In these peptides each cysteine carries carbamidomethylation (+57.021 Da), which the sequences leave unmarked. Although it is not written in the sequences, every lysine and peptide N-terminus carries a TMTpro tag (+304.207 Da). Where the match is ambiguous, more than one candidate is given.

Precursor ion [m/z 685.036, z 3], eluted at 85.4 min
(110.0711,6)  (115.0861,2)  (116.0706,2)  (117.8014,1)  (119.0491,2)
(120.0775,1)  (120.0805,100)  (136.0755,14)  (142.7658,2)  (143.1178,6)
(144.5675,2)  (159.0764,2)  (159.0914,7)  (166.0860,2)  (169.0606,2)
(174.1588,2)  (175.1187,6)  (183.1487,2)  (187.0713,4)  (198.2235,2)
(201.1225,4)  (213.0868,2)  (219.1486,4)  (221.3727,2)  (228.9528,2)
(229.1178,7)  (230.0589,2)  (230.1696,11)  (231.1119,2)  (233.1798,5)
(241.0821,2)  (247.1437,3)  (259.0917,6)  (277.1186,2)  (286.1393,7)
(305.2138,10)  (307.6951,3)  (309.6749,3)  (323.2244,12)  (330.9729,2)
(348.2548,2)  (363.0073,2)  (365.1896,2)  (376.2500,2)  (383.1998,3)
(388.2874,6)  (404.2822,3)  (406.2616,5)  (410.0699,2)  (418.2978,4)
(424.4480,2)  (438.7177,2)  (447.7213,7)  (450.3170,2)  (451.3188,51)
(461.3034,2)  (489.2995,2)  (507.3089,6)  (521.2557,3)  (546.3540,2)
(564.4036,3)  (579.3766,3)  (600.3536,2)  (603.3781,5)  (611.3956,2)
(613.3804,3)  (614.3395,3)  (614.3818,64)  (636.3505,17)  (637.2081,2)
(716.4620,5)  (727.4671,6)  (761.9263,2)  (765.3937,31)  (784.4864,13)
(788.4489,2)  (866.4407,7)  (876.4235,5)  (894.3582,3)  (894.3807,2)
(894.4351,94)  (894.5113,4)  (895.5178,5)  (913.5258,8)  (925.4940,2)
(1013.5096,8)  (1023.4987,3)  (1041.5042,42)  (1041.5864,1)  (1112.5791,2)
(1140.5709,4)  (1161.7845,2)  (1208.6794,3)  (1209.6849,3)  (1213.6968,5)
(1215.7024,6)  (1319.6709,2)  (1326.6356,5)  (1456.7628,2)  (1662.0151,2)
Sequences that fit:
  TTEEEFVEGIYK, firm
PTMs: only the fixed ones
Calculated monoisotopic mass: 2052.0912 Da
Matched intensity: 73%
Bonds covered: 11 of 11
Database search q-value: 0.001
Organism: Homo sapiens
Measured neutral mass: 2052.086 Da
Order taken from the database: none
Assigned peaks: 451.3188 [y1] | 614.3818 [y2] | 307.6951 [y2++] | 727.4671 [y3] | 784.4864 [y4] | 913.5258 [y5] | 406.2616 [b1] | 507.3089 [b2] | 636.3505 [b3] | 765.3937 [b4] | 894.4351 [b5] | 1041.5042 [b6] | 1140.5709 [b7] | 1326.6356 [b9] | 895.5178 [y5-H2O] | 489.2995 [b2-H2O] | 876.4235 [b5-H2O] | 1023.4987 [b6-H2O] | 866.4407 [a5] | 1013.5096 [a6] | 1112.5791 [a7] | 159.0764 [internal EG-CO] | 169.0606 [internal EG-H2O] | 187.0713 [internal EG] | 201.1225 [internal VE-CO] | 219.1486 [internal FV-CO] | 229.1178 [internal VE] | 241.0821 [internal EE-H2O] | 247.1437 [internal FV] | 259.0917 [internal EE] | 277.1186 [internal EF] | 286.1393 [internal VEG] | 120.0805 [F immonium] | 136.0755 [Y immonium] | 305.2138 [intact tag]

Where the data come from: Sample from Homo sapiens. Digestion of the proteins employed trypsin. The instrument was Orbitrap Exploris 480, and the fragmentation method was HCD.